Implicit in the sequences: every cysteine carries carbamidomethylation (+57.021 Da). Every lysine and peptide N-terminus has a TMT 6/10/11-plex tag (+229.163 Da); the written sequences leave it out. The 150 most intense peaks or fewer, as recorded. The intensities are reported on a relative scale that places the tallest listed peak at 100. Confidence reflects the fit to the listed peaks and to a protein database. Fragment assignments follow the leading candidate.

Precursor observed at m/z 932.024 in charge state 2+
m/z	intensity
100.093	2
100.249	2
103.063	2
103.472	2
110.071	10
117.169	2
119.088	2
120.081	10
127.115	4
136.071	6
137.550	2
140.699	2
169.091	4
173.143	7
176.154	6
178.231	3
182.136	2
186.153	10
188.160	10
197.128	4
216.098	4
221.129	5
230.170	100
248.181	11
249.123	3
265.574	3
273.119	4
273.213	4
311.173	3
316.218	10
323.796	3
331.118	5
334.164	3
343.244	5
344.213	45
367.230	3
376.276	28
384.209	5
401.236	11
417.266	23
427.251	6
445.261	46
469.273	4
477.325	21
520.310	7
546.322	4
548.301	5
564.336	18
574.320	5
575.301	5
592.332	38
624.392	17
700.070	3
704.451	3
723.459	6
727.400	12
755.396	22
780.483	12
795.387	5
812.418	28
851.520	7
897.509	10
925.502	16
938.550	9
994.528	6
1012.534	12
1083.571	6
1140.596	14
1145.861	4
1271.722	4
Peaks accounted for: 376.276 y1, 477.325 y2, 624.392 y3, 723.459 y4, 780.483 y5, 851.520 y6, 938.550 y7, 1271.722 y10, 344.213 b1, 445.261 b2, 592.332 b3, 755.396 b4, 812.418 b5, 925.502 b6, 1012.534 b7, 1083.571 b8, 1140.596 b9, 546.322 y9-NH3++, 427.251 b2-H2O, 574.320 b3-H2O, 575.301 b3-NH3, 795.387 b5-NH3, 994.528 b7-H2O, 316.218 a1, 417.266 a2, 564.336 a3, 727.400 a4, 897.509 a6, 216.098 internal-SAG, 221.129 internal-TF-CO, 249.123 internal-TF, 120.081 imm(F), 230.170 intact tag
Best match: NTFYGLSAGVFTK - 99%
Modified residues: only the fixed ones | Matched intensity: 77% | Bond coverage: 12 of 12 | Source protein: Aldehyde dehydrogenase 1A1 (ALDH1A1, P00352) | Protein positions: 423-435 | Measured neutral mass: 1862.033 Da | Residues whose order the peaks leave open: none

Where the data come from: Source organism: Homo sapiens. Secretomes dried, processed by SP3, digested with trypsin/LysC, TMT-labelled, pooled, high-pH reversed-phase fractionated into 8 fractions; nanoLC C18 50 cm, DDA on Q Exactive Plus or Orbitrap Fusion Lumos. Digestion enzyme: trypsin.